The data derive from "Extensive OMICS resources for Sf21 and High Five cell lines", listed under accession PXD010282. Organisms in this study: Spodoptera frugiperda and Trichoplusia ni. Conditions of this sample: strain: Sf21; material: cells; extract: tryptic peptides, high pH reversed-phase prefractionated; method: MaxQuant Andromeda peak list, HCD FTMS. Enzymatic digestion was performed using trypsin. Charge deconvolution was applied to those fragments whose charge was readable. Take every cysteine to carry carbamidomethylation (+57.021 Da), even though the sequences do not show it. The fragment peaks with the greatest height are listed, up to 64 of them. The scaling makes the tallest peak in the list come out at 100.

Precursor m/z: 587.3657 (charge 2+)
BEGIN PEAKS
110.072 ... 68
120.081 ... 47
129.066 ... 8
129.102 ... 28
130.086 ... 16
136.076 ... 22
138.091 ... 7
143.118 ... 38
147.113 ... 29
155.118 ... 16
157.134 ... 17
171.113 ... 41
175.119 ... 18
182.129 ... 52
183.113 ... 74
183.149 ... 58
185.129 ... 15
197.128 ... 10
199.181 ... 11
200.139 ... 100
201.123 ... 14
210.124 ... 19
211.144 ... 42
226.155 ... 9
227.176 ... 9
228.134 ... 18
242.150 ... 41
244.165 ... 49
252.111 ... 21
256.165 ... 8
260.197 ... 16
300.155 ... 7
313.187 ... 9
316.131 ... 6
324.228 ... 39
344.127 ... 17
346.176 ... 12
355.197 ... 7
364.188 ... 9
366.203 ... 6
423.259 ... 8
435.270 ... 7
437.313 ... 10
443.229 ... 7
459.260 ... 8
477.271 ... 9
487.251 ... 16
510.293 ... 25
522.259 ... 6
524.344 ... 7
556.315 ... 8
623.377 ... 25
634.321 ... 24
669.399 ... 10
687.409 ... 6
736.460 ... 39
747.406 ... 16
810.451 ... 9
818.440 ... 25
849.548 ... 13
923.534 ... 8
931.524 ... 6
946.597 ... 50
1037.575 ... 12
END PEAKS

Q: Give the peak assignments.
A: 129.102 = y1-H2O+; 130.086 = y1-NH3+; 136.076 = immonium Y; 147.113 = y1+; 200.139 = a2+; 210.124 = b2-H2O+; 228.134 = b2+; 260.197 = y2+; 324.228 = int PII; 346.176 = int ISY-H2O; 364.188 = int ISY; 423.259 = y3+; 437.313 = int PIII; 477.271 = int IISY; 510.293 = y4+; 524.344 = int PIIIS; 623.377 = y5+; 687.409 = int PIIISY; 736.460 = y6+; 849.548 = y7+; 946.597 = y8+

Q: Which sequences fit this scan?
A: QVPIIISYLK
Posterior probability: 99%

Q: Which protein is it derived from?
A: E3 UFM1-protein ligase 1 homolog (SFRICE_013992, A0A2H1VZ84, Spodoptera frugiperda), residues 702 to 711 (other genes whose proteins hold it: 1).

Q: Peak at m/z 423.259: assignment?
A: m/z 423.259 = y3+; the last 3 residues (YLK), charge 1+.